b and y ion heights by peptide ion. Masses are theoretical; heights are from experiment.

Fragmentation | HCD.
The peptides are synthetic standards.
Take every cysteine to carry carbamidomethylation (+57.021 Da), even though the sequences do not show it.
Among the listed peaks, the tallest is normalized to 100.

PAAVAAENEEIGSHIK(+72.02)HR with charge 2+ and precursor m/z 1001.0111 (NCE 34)
(240.134, 100%) (b3),
(906.490, 58%) (y7),
(339.203, 46%) (b4),
(169.097, 44%) (b2),
(1591.782, 42%) (y13),
(1391.703, 40%) (y11),
(1662.819, 40%) (y14),
(512.294, 35%) (y3),
(410.240, 35%) (b5),
(1019.574, 31%) (y8),
(1520.745, 27%) (y12),
(312.178, 27%) (y2),
(175.119, 26%) (y1),
(1148.617, 24%) (y9),
(1277.660, 21%) (y10),
(762.437, 18%) (y5),
(625.378, 15%) (y4),
(849.469, 12%) (y6),
(481.277, 11%) (b6),
(610.320, 11%) (b7),
(831.913, 10%) (y14^2),
(881.448, 9%) (y15^2),
(982.448, 7%) (b10),
(1376.644, 7%) (b14),
(853.405, 6%) (b9),
(916.966, 6%) (y16^2),
(724.362, 6%) (b8),
(796.395, 6%) (y13^2),
(1489.728, 5%) (b15),
(1761.888, 5%) (y15),
(1689.844, 4%) (b16),
(696.355, 3%) (y11^2),
(1832.925, 3%) (y16),
(1095.532, 3%) (b11)

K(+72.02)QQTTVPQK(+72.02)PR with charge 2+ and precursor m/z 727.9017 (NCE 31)
(697.399, 100%) (y5),
(329.182, 45%) (b2),
(1126.621, 40%) (y9),
(998.563, 25%) (y8),
(272.172, 17%) (y2),
(897.515, 15%) (y7),
(457.241, 15%) (b3),
(796.468, 13%) (y6),
(175.119, 11%) (y1),
(558.288, 6%) (b4),
(472.288, 5%) (y3),
(1254.680, 4%) (y10),
(600.346, 4%) (y4),
(758.404, 3%) (b6),
(659.336, 2%) (b5),
(349.203, 2%) (y5^2),
(563.814, 1%) (y9^2)

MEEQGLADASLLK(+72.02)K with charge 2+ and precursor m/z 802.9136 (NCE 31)
(261.090, 100%) (b2),
(917.530, 74%) (y8),
(347.229, 64%) (y2),
(1087.636, 48%) (y10),
(460.313, 46%) (y3),
(147.113, 43%) (y1),
(390.133, 34%) (b3),
(846.493, 32%) (y7),
(731.466, 29%) (y6),
(660.429, 27%) (y5),
(1215.694, 18%) (y11),
(518.192, 14%) (b4),
(575.213, 11%) (b5),
(1344.737, 9%) (y12),
(573.397, 7%) (y4),
(1030.614, 7%) (y9),
(688.297, 3%) (b6),
(1258.598, 2%) (b12),
(1473.780, 1%) (y13),
(515.811, 1%) (y9^2),
(1145.514, 1%) (b11),
(672.872, 1%) (y12^2),
(759.334, 1%) (b7)

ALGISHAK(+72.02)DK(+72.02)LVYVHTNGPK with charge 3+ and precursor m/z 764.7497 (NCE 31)
(653.337, 100%) (y6),
(147.113, 99%) (y1),
(516.278, 98%) (y5),
(915.468, 95%) (y8),
(583.314, 64%) (b10^2),
(458.238, 63%) (y8^2),
(242.150, 62%) (b3),
(969.508, 58%) (y16^2),
(752.405, 58%) (y7),
(1165.621, 51%) (b10),
(415.230, 50%) (y4),
(185.128, 46%) (b2),
(1278.705, 45%) (b11),
(1014.537, 42%) (y9),
(483.256, 34%) (b9^2),
(650.362, 25%) (b7),
(507.772, 24%) (y9^2),
(1127.621, 24%) (y10),
(965.505, 22%) (b9),
(850.478, 20%) (b8),
(579.325, 19%) (b6),
(327.172, 18%) (y6^2),
(1377.774, 17%) (b12),
(244.166, 16%) (y2),
(689.390, 11%) (b12^2),
(442.266, 10%) (b5),
(639.856, 8%) (b11^2),
(301.187, 6%) (y3),
(376.706, 5%) (y7^2),
(1111.102, 3%) (y19^2),
(1327.737, 2%) (y11)

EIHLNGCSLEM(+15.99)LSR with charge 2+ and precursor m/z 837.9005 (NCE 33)
(380.193, 100%) (b3),
(175.119, 64%) (y1),
(493.277, 21%) (b4),
(534.744, 14%) (y9^2),
(764.397, 11%) (y6),
(262.151, 8%) (y2),
(851.429, 7%) (y7),
(243.134, 7%) (b2),
(607.320, 7%) (b5),
(651.313, 7%) (y5),
(522.270, 6%) (y4),
(375.235, 5%) (y3)

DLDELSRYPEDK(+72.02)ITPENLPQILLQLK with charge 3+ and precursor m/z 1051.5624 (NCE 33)
(952.619, 100%) (y8),
(1405.841, 55%) (y12),
(1333.591, 53%) (b11),
(147.113, 51%) (y1),
(1533.707, 27%) (b12),
(229.118, 27%) (b2),
(829.405, 26%) (b7),
(614.424, 23%) (y5),
(473.188, 22%) (b4),
(1506.889, 21%) (y13),
(260.197, 20%) (y2),
(501.340, 20%) (y4),
(992.468, 18%) (b8),
(344.145, 18%) (b3),
(388.255, 13%) (y3),
(874.423, 13%) (b14^2),
(1405.271, 13%) (y23^2),
(727.508, 11%) (y6),
(476.813, 11%) (y8^2),
(1218.564, 11%) (b10),
(767.357, 10%) (b12^2),
(703.424, 9%) (y12^2)

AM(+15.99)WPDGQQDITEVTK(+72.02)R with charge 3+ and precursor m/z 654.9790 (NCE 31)
(805.441, 100%) (y6),
(175.119, 59%) (y1),
(704.394, 55%) (y5),
(219.080, 47%) (b2),
(575.351, 45%) (y4),
(476.283, 44%) (y3),
(405.159, 40%) (b3),
(375.235, 30%) (y2),
(918.525, 18%) (y7),
(1045.404, 11%) (b9),
(1033.552, 10%) (y8),
(1158.488, 7%) (b10),
(617.239, 7%) (b5),
(238.645, 6%) (y3^2),
(1161.611, 5%) (y9),
(645.338, 5%) (y10^2),
(930.377, 5%) (b8),
(872.929, 5%) (y14^2),
(674.260, 5%) (b6),
(802.319, 4%) (b7),
(403.224, 4%) (y6^2),
(502.212, 3%) (b4),
(517.280, 3%) (y8^2),
(581.309, 3%) (y9^2),
(779.889, 2%) (y13^2),
(946.446, 1%) (y15^2),
(288.179, 1%) (y4^2)

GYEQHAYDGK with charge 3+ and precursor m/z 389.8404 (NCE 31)
(204.134, 100%) (y2),
(474.215, 37%) (y8^2),
(553.262, 33%) (y5),
(345.664, 27%) (y6^2),
(690.321, 27%) (y6),
(147.113, 24%) (y1),
(221.092, 22%) (b2),
(482.225, 22%) (y4),
(319.161, 18%) (y3),
(409.693, 4%) (y7^2),
(555.746, 4%) (y9^2),
(615.252, 2%) (b5),
(818.379, 1%) (y7),
(686.289, 1%) (b6),
(482.693, 1%) (b8^2),
(241.616, 1%) (y4^2),
(849.353, 1%) (b7),
(964.380, 1%) (b8)

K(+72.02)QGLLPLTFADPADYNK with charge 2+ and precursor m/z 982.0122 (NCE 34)
(707.336, 100%) (y6),
(386.203, 58%) (b3),
(329.182, 46%) (b2),
(1351.653, 38%) (y12),
(499.287, 22%) (b4),
(147.113, 14%) (y1),
(261.156, 13%) (y2),
(424.219, 13%) (y3),
(822.363, 12%) (y7),
(893.400, 7%) (y8),
(539.246, 6%) (y4),
(1464.737, 6%) (y13),
(1254.600, 6%) (y11),
(1040.468, 6%) (y9),
(1141.516, 4%) (y10)